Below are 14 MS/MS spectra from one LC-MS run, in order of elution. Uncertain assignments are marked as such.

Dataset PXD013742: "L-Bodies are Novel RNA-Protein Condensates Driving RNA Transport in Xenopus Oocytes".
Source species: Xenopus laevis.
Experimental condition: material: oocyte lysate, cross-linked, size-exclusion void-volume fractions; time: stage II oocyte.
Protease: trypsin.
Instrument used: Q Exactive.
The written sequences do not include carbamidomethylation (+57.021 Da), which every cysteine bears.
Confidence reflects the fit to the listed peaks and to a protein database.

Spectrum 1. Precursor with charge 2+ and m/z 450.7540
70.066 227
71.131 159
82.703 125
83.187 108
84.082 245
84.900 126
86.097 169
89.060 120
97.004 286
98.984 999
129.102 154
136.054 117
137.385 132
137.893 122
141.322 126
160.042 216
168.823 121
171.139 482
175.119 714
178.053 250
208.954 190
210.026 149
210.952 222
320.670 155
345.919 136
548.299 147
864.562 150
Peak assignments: nothing assigned
Sequence: none found

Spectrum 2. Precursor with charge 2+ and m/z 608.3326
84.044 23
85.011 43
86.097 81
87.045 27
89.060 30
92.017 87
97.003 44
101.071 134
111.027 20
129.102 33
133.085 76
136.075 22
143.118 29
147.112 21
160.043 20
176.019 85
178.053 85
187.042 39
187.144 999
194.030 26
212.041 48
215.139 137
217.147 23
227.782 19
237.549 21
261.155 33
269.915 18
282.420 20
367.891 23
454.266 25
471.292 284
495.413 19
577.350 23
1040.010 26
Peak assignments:
147.11  y1
261.16  y2
471.29  y4
215.14  b2
129.10  y1-H2O
454.27  y4-NH3
187.14  a2
86.10  immonium L/I
Sequence: TISTDNIPLNK, 65% / other, 35%

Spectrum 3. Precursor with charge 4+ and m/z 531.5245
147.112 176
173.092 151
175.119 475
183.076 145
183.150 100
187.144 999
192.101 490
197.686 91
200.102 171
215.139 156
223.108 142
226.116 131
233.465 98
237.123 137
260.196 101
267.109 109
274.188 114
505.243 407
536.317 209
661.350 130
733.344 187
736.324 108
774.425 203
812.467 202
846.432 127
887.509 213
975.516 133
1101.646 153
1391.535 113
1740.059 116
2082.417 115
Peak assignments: nothing assigned
Sequence: not identified

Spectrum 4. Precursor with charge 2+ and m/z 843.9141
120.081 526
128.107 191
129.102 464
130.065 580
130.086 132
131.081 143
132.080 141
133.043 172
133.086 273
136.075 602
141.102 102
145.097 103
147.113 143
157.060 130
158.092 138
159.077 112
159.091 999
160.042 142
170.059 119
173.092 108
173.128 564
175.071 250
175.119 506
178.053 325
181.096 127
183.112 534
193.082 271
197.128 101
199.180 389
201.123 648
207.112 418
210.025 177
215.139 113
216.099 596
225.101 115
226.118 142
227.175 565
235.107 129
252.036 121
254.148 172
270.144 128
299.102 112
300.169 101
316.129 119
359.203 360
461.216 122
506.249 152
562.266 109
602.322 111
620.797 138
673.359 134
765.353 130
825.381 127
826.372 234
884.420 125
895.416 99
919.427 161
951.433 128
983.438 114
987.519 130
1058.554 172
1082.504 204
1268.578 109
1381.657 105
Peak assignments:
193.08  y2
201.12  b2
1082.50  b10
1268.58  b11
1381.66  b12
175.07  y2-H2O
183.11  b2-H2O
254.15  b3-H2O
173.13  a2
133.04  immonium C(cam)
159.09  immonium W
Sequence: VTASQCLNHAWLLSS, 75% / other, 25%

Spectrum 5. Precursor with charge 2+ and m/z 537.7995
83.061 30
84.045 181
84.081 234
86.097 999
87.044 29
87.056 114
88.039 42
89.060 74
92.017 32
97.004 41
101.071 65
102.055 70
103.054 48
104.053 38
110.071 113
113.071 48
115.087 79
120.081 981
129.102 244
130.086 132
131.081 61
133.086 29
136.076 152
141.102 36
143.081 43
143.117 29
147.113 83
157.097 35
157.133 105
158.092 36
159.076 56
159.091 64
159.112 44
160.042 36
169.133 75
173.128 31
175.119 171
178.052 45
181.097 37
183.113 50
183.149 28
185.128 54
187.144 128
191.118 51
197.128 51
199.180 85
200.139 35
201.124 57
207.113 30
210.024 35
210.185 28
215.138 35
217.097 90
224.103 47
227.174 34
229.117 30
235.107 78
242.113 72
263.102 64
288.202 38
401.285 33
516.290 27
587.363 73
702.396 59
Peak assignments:
175.12  y1
288.20  y2
401.29  y3
587.36  y4
702.40  y5
159.08  b2
158.09  y1-NH3
242.11  b3-H2O
131.08  a2
86.10  immonium L/I
88.04  immonium D
159.09  immonium W
Sequence: ASTIDWILR, 90%
Matched intensity: 28%

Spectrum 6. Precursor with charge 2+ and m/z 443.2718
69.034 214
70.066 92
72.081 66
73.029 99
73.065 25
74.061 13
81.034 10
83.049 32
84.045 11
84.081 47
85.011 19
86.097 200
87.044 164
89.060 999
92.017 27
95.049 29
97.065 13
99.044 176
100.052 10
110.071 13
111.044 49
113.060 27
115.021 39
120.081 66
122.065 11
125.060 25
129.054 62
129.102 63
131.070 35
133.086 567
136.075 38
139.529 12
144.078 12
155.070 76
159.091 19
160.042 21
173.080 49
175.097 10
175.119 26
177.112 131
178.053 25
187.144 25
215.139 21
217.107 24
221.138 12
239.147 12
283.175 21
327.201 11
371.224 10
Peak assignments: nothing assigned
Sequence: not identified

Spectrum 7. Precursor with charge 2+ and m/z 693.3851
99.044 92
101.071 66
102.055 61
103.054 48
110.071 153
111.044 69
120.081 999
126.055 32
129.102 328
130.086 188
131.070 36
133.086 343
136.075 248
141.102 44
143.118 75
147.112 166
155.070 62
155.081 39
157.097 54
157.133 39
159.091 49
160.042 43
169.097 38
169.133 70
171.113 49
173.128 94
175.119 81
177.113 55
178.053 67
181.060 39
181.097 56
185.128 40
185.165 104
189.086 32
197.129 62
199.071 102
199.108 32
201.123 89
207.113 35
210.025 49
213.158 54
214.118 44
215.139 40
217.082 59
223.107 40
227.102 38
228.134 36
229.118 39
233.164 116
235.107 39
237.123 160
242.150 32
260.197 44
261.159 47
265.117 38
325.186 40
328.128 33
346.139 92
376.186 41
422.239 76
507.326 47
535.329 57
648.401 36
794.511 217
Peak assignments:
147.11  y1
260.20  y2
794.51  y7
217.08  b2
129.10  y1-H2O
130.09  y1-NH3
199.07  b2-H2O
346.14  b3-H2O
102.06  a1
189.09  a2
325.19  PVQ internal
376.19  FLD internal
422.24  PPVQ internal
101.07  immonium Q
120.08  immonium F
Sequence: ESFLDPPVQIIK, 55% / other, 45%

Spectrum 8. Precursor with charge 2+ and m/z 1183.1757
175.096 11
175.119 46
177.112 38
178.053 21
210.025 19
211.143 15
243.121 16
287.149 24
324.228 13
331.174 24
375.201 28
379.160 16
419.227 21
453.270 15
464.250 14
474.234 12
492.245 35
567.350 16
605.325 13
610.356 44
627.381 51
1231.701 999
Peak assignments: nothing assigned
Sequence: not identified

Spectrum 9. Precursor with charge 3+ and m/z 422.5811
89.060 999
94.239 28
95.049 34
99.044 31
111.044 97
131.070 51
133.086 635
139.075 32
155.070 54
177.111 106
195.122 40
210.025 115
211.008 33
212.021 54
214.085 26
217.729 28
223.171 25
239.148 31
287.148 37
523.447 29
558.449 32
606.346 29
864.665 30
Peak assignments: nothing assigned
Sequence: no confident match

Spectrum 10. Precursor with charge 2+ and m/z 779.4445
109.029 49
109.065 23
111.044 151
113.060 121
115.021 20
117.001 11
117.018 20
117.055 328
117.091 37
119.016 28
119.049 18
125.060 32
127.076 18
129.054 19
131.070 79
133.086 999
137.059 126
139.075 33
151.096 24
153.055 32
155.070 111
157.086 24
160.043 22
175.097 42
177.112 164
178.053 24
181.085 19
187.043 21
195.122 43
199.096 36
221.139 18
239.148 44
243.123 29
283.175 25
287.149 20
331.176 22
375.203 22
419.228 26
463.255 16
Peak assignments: nothing assigned
Sequence: unknown

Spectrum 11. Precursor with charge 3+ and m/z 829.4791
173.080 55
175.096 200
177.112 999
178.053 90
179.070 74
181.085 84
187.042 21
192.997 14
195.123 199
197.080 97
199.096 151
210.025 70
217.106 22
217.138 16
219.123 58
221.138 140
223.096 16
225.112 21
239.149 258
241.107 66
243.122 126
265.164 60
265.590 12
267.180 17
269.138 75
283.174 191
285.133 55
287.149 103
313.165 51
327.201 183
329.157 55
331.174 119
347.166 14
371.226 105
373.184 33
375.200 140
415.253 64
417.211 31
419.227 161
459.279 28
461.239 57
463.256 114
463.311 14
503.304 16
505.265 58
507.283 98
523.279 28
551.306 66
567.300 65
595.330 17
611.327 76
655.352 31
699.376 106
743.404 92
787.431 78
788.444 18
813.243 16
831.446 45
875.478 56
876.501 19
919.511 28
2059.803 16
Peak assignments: nothing assigned
Sequence: no peptide assigned

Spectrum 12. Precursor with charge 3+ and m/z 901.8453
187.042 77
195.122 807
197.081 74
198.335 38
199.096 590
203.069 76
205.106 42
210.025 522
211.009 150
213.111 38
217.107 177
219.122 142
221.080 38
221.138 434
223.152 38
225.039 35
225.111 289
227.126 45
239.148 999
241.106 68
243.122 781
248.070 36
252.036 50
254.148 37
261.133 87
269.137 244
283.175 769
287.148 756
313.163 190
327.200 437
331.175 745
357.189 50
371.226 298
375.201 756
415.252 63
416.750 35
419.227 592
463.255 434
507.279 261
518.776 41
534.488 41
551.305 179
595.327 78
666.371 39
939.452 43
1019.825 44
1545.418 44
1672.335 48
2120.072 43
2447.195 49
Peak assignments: nothing assigned
Sequence: unassigned

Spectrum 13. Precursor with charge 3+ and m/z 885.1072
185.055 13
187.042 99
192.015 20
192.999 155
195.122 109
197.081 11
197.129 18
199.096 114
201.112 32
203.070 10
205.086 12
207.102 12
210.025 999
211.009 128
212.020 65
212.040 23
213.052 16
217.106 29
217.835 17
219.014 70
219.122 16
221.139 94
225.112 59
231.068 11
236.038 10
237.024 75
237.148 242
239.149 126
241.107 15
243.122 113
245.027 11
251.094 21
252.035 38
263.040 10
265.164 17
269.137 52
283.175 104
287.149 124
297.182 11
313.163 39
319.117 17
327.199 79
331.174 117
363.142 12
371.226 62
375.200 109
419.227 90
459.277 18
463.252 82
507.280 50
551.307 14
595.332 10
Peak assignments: nothing assigned
Sequence: not identified

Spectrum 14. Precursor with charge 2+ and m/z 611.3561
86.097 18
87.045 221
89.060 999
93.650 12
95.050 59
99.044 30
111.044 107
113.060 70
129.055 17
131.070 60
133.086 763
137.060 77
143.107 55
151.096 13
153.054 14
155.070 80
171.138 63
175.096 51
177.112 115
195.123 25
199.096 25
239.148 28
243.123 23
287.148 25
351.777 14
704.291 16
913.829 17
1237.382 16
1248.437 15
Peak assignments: nothing assigned
Sequence: unknown